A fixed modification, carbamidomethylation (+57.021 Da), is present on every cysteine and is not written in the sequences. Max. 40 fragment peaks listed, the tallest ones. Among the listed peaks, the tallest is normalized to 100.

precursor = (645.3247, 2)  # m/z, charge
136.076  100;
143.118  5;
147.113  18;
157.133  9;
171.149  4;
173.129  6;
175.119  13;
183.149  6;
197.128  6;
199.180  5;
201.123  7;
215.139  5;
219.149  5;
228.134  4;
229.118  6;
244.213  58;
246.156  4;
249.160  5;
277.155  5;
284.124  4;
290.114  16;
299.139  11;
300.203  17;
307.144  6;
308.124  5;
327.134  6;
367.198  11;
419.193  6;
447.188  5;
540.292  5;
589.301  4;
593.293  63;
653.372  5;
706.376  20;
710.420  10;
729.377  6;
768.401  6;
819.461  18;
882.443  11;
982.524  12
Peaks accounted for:
ion	m/z
y1 +K	147.113
y3 +GY	367.198
y5 +PE	593.293
y6 +I	706.376
y7 +L	819.461
y8 +Y	982.524
b3 +GSY	308.124
b3-H2O	290.114
internal-YL-CO	249.160
internal-YL	277.155
internal-PEG	284.124
internal-YY-CO	299.139
internal-YY	327.134
internal-PEGY	447.188
Y immonium	136.076
Match: GSYYLIPEGYK
ID confidence: 0.99
Next best: none
Mods: none
Monoisotopic mass: 1288.6340 Da
Precursor error: +0.7 ppm
Share of listed intensity explained: 58%
Backbone bonds with an ion: 6 of 10
Protein: Uncharacterized protein (EHI_178470, C4LUR3)
Neutral mass: 1288.635 Da

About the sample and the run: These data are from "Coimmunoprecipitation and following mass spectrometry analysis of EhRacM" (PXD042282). Sample source (organism): Entamoeba histolytica HM-1:IMSS. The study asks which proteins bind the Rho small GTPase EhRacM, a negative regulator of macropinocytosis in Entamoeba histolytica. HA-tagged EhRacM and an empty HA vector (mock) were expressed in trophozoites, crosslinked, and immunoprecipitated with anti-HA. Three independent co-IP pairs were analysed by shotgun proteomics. Recorded for this sample: strain: HM-1:IMSS; material: trophozoites; genotype: empty vector (pEhEx-HA mock); treatment: DSP crosslinking; medium: BIS medium; extract: anti-HA co-immunoprecipitation eluate. The proteins were cleaved with trypsin. MS instrument: Orbitrap Fusion Lumos.